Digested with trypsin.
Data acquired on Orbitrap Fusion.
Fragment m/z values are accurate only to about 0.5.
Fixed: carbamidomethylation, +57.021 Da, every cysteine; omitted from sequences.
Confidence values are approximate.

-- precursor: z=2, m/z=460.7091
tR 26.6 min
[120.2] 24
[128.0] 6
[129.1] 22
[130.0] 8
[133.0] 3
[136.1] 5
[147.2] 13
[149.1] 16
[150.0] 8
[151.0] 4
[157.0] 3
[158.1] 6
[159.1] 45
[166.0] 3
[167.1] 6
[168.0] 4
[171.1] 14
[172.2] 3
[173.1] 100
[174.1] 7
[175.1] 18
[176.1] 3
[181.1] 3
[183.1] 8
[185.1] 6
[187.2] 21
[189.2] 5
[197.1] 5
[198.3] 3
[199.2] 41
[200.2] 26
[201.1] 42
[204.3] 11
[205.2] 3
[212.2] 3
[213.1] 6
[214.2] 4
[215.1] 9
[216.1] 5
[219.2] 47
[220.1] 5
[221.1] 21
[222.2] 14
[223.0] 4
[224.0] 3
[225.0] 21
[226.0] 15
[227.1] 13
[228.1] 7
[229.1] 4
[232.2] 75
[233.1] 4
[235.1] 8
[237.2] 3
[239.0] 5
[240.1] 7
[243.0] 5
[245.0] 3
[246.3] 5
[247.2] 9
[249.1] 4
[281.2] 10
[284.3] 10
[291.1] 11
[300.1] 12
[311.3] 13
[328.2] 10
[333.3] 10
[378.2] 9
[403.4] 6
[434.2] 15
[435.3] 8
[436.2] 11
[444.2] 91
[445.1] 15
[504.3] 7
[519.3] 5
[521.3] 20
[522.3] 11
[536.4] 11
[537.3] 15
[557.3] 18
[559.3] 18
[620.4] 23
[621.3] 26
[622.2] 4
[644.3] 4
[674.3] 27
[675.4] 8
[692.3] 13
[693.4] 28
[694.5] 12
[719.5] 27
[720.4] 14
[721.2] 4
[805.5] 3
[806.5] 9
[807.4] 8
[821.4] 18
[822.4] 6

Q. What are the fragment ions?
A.
* 175.1 = y(1)
* 232.2 = y(2)
* 444.2 = y(4)
* 559.3 = y(5)
* 674.3 = y(6)
* 821.4 = y(7)
* 247.2 = b(2)
* 158.1 = y(1)-NH3
* 219.2 = a(2)
* 120.2 = imm. F
* 445.1 = y(4) 13C
* 675.4 = y(6) 13C
* 822.4 = y(7) 13C

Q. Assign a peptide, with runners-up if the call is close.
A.
- VFDDPDGR 99%

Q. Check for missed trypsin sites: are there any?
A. Count: 0.

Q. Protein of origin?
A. Oxidoreductase YdbC (MSMEG_2475, A0QV76), residues 127 to 134.

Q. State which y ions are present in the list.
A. y1, y2, y4, y5, y6 and y7.

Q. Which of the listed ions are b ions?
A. b2.